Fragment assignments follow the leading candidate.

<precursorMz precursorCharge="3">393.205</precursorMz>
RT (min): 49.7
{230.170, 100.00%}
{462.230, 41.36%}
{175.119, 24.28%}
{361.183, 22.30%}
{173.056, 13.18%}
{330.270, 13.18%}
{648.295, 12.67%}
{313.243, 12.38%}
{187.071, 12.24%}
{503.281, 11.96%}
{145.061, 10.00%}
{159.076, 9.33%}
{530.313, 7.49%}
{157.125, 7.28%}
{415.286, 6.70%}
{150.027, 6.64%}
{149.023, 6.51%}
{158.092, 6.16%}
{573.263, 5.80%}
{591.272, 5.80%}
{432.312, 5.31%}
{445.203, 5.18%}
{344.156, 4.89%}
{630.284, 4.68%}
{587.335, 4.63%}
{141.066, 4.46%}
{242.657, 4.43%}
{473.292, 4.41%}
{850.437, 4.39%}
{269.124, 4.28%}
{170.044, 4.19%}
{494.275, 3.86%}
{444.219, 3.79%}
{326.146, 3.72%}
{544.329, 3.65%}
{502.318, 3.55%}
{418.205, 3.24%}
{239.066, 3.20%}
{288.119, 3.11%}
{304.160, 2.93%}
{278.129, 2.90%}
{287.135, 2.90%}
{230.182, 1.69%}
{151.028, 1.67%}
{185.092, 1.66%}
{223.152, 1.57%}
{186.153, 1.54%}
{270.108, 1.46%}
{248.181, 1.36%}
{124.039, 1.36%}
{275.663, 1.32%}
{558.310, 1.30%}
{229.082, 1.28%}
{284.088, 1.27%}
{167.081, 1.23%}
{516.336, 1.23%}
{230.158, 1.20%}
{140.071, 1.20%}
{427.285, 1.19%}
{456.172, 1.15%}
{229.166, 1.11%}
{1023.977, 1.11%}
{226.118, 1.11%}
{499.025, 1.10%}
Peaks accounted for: y(1) +R 175.119, y(2) +E 304.160, y(3) +G 361.183, y(4) +T 462.230, y(5) +E 591.272, y(6) +G 648.295, y(7)^2 +K[+229.1629] 503.281, b(2) +GD 173.056, b(3) +K[+229.1629] 530.313, b(4) +G 587.335, y(1)-NH3 158.092, y(2)-NH3 287.135, y(3)-NH3 344.156, y(4)-H2O 444.219, y(4)-NH3 445.203, y(5)-H2O 573.263, y(6)-H2O 630.284, y(7)-H2O^2 494.275, a(2) 145.061, a(3) 502.318, TG-H2O internal 141.066, TG internal 159.076, GE internal 187.071, GET-H2O internal 270.108, GET internal 288.119, K[+229.1629]G internal 415.286, DK[+229.1629] internal 473.292, K[+229.1629]GE internal 544.329, tag ion 230.170
First choice: GDK[+229.1629]GETGER
Confidence in the match: 99%
Modified residues: a TMT 6/10/11-plex tag on K3; Theoretical neutral mass: 1176.5938 Da; Backbone bonds with an ion: 7 of 8; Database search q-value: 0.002; Protein: Collagen alpha-1(III) chain (COL3A1, P02461); Location: 1092-1100; Taxon: Homo sapiens; Precursor neutral mass: 1176.593 Da; Order taken from the database: G1-D2

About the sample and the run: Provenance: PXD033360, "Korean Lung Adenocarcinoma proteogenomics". The sample derives from Homo sapiens. Sample conditions: material: lung tissue; clinical group: never-smoker lung adenocarcinoma without EGFR or ALK alteration; extract: tryptic peptides, high-pH reversed-phase fraction, global proteome; fraction: 19. The sample was digested using trypsin. Which instrument and fragmentation? Q Exactive and HCD.